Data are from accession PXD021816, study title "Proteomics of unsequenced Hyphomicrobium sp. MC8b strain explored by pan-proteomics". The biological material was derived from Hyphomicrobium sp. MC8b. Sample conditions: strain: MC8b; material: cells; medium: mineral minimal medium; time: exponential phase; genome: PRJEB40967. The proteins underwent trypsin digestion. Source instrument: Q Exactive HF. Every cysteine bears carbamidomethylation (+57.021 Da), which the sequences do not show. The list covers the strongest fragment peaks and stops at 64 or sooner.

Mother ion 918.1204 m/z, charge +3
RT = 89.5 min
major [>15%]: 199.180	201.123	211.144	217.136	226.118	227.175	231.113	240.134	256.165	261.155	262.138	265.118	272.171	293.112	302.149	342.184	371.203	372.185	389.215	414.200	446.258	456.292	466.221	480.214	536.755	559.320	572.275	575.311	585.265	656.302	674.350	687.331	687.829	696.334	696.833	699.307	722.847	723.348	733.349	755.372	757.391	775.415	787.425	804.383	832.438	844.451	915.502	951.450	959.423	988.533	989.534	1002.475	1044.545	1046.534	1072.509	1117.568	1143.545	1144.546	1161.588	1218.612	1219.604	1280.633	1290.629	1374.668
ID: FPDPGANPYLAFTAMLMAGLDGIQNK [95%] / PFDPGANPYLAFTAMLMAGLDGIQNK [5%]
These differ by one swap of neighbours.
PTMs: none
Elemental formula: C125H190N30O36S2
Protein match: Glutamine synthetase (SAMN04488557_1075, A0A1I7N2D0)
Measured neutral mass: 2751.339 Da
Residues whose order the peaks leave open: F1-A6, P8-Y9, T13-L16, G22-I23, N25-K26
Fragment matches, assuming the first: [(217.14, "a2"), (226.12, "PGA internal"), (261.16, "y2"), (371.20, "y3-H2O"), (372.19, "y3-NH3"), (389.22, "y3"), (414.20, "DGIQ internal"), (559.32, "y5"), (585.27, "b6"), (674.35, "y6"), (699.31, "b7"), (723.35, "y14-NH3 2+"), (787.43, "y7"), (844.45, "y8"), (915.50, "y9"), (959.42, "b9"), (1046.53, "y10"), (1072.51, "b10"), (1143.55, "b11"), (1144.55, "b11 isotope"), (1290.63, "b12")]